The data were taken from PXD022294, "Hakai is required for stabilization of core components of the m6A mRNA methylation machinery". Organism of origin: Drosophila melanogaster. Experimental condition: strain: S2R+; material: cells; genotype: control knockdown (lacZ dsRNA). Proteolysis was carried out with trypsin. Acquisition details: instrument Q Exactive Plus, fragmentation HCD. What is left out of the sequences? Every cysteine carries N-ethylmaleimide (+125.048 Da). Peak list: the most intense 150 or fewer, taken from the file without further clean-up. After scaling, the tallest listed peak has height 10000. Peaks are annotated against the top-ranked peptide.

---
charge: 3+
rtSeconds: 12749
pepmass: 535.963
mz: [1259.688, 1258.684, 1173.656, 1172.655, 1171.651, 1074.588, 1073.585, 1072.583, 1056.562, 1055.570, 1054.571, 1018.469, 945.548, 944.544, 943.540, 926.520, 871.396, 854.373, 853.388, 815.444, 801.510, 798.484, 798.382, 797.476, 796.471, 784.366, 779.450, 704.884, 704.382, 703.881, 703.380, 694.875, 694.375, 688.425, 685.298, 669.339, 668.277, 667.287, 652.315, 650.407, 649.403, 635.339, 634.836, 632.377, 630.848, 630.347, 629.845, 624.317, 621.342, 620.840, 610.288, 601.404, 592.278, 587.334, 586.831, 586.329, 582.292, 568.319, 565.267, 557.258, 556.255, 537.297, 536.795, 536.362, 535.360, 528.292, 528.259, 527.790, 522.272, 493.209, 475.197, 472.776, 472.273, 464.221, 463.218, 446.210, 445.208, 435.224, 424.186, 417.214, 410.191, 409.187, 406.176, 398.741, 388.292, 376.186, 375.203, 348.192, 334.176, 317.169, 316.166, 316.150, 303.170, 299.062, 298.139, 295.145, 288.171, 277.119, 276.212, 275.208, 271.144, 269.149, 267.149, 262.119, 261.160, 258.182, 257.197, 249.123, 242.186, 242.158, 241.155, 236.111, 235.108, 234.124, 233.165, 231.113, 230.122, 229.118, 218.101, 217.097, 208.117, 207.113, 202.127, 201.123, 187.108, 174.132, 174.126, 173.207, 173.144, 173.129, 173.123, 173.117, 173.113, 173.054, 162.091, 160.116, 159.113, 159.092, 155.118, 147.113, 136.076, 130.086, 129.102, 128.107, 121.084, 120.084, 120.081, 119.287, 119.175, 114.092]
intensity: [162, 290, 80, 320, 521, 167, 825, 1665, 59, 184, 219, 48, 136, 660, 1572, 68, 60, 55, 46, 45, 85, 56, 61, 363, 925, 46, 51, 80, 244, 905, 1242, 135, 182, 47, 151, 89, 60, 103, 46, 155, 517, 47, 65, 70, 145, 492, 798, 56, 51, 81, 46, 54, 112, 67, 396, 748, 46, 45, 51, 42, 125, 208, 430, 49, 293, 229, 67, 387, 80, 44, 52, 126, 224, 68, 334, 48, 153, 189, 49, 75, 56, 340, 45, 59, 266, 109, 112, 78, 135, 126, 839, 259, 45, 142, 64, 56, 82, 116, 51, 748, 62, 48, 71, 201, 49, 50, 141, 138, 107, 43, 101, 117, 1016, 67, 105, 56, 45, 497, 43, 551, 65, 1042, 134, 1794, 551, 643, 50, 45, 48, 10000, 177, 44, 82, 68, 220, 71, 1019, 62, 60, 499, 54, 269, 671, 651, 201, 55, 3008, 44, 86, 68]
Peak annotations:
| m/z | ion |
|---|---|
| 120.081 | immonium F |
| 121.084 | immonium F 13C |
| 129.102 | y1-H2O |
| 130.086 | y1-NH3 |
| 147.113 | y1 |
| 159.113 | int(SV-CO) |
| 160.116 | int(SV-CO) 13C |
| 173.129 | a2 |
| 187.108 | int(SV) |
| 201.123 | b2 |
| 202.127 | b2 13C |
| 207.113 | int(FS-CO) |
| 208.117 | int(FS-CO) 13C |
| 217.097 | int(FS-H2O) |
| 218.101 | int(FS-H2O) 13C |
| 229.118 | int(VE) |
| 230.122 | int(VE) 13C |
| 233.165 | int(IF-CO) |
| 234.124 | int(FN-CO) |
| 235.108 | int(FS) |
| 236.111 | int(FS) 13C |
| 242.186 | int(IK) |
| 249.123 | int(EF-CO) |
| 257.197 | y2-H2O |
| 258.182 | y2-NH3 |
| 261.160 | int(IF) |
| 262.119 | int(FN) |
| 267.149 | int(FF-CO) |
| 275.208 | y2 |
| 276.212 | y2 13C |
| 277.119 | int(EF) |
| 295.145 | int(FF) |
| 298.139 | int(SVE-H2O) |
| 316.150 | int(SVE) |
| 316.166 | int(FSV-H2O) |
| 317.169 | int(FSV-H2O) 13C |
| 334.176 | int(FSV) |
| 348.192 | b3 |
| 375.203 | int(NFI) |
| 376.186 | int(VEF) |
| 388.292 | y3 |
| 398.741 | y6^2 |
| 406.176 | int(EFF-H2O) |
| 409.187 | int(FFN) |
| 410.191 | int(FFN) 13C |
| 417.214 | b4-H2O |
| 424.186 | int(EFF) |
| 435.224 | b4 |
| 463.218 | int(FSVE) |
| 464.221 | int(FSVE) 13C |
| 472.273 | y7^2 |
| 472.776 | y7^2 13C |
| 522.272 | int(FNFI) |
| 527.790 | y8-H2O^2 |
| 528.292 | y8-H2O^2 13C |
| 556.255 | int(FFNF) |
| 557.258 | int(FFNF) 13C |
| 586.329 | y9^2 |
| 586.831 | y9^2 13C |
| 587.334 | y9^2 13C2 |
| 620.840 | y10-H2O^2 |
| 621.342 | y10-H2O^2 13C |
| 629.845 | y10^2 |
| 630.347 | y10^2 13C |
| 630.848 | y10^2 13C2 |
| 632.377 | y5-NH3 |
| 649.403 | y5 |
| 650.407 | y5 13C |
| 694.375 | y11-H2O^2 |
| 694.875 | y11-H2O^2 13C |
| 703.380 | y11^2 |
| 703.881 | y11^2 13C |
| 704.382 | y11^2 13C2 |
| 704.884 | y11^2 13C3 |
| 779.450 | y6-NH3 |
| 796.471 | y6 |
| 797.476 | y6 13C |
| 798.484 | y6 13C2 |
| 926.520 | y7-NH3 |
| 943.540 | y7 |
| 944.544 | y7 13C |
| 945.548 | y7 13C2 |
| 1054.571 | y8-H2O |
| 1055.570 | y8-H2O 13C |
| 1072.583 | y8 |
| 1073.585 | y8 13C |
| 1074.588 | y8 13C2 |
| 1171.651 | y9 |
| 1172.655 | y9 13C |
| 1173.656 | y9 13C2 |
| 1258.684 | y10 |
| 1259.688 | y10 13C |
Peptide: SIFSVEFFNFIKK [99%]
Modified residues: none | Share of listed intensity explained: 88% | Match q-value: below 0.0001 | Organism: Drosophila melanogaster | Neutral mass: 1604.867 Da | Stretches of unproven order: S1-I2, N9-F10